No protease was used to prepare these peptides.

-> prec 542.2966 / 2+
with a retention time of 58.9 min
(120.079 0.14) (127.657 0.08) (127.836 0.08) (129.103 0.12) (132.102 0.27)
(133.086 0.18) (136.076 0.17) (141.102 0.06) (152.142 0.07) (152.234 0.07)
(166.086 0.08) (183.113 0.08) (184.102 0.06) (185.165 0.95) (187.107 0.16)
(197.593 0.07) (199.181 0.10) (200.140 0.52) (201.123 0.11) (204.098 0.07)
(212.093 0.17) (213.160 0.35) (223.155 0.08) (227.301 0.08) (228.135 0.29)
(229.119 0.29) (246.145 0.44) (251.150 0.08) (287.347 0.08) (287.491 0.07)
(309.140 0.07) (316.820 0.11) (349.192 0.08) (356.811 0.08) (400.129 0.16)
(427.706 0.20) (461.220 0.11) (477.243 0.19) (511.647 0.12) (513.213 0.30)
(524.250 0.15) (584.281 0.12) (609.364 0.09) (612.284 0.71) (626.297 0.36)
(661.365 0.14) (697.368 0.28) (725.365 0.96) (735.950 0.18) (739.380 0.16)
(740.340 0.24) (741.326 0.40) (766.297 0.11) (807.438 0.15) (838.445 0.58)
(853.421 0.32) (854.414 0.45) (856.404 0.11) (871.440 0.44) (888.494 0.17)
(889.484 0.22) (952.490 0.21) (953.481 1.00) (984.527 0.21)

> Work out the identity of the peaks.
y1: 132.102
a2: 185.165
b2: 213.160
internal-HI-CO: 223.155
y2-H2O: 228.135
y2-NH3: 229.119
y2: 246.145
internal-HI: 251.150
internal-M[Oxidation]DH: 400.129
y7-NH3 2+: 427.706
internal-LM[Oxidation]DH: 513.213
y5: 609.364
b5: 612.284
b6-CH4SO: 661.365
a6: 697.368
b6: 725.365
y7-CH4SO: 807.438
b7: 838.445
y7-H2O: 853.421
y7-NH3: 854.414
y7: 871.440
b8-CH4SO: 888.494
b8: 952.490
y8: 984.527

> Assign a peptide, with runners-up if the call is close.
1) VLM[Oxidation]DHILNL (prob. 99%)

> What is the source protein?
Inhibitor of nuclear factor kappa-B kinase subunit alpha (CHUK, O15111), residues 302 to 310.